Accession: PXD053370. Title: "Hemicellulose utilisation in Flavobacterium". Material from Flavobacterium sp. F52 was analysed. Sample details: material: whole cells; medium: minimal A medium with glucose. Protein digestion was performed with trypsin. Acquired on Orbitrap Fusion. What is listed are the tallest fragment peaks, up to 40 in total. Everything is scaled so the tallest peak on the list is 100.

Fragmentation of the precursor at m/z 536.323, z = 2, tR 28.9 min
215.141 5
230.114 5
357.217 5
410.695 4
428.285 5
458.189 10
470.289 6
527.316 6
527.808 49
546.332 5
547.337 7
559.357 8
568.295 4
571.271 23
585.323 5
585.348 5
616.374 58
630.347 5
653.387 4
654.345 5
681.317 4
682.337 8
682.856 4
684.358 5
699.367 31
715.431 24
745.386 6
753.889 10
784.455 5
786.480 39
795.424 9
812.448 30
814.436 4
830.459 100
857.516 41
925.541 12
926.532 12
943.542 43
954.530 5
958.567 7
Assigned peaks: 215.141 = b2; 230.114 = int TAG; 527.316 = precursor-H2O++; 527.808 = precursor-NH3++; 559.357 = y5; 616.374 = y6; 784.455 = b9; 786.480 = y8; 857.516 = y9; 958.567 = y10
Suggested sequence: LTAGIGGTIIR
Reliability: 90%
Molecular formula: C47H86N14O14
Calculated mass: 1070.6448 Da
Share of listed intensity explained: 36%
Cleavages seen: 6 of 10
Observed mass: 1070.631 Da